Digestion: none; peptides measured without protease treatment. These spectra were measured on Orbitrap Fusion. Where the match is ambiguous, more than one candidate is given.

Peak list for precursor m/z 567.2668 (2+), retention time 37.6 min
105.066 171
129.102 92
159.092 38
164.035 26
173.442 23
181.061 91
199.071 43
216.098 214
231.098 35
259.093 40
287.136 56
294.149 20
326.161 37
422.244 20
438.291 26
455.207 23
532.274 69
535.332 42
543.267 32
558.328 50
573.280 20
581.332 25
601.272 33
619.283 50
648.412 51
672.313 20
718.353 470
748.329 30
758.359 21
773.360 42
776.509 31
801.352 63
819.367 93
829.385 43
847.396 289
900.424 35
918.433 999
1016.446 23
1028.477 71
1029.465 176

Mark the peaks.
y4 532.274 | y5 +W 718.353 | y6 +E 847.396 | y7 +A 918.433 | b2 +SQ 216.098 | b3 +A 287.136 | b6 +EWR 758.359 | b8 +EE 1016.446 | y6-H2O 829.385 | y7-H2O 900.424 | y8-H2O 1028.477 | y8-NH3 1029.465 | b2-NH3 199.071 | internal AEWR 543.267 | internal EWRE 601.272 | imm W 159.092

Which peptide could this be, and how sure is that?
1. SQAEWREEV, probability 0.99
Probably co-isolated: EEVKLIKKM(ox) [z=2] - b2 259.093 | y2 294.149 | y3 422.244 | y4 535.332 | y5 648.412 | y6 776.509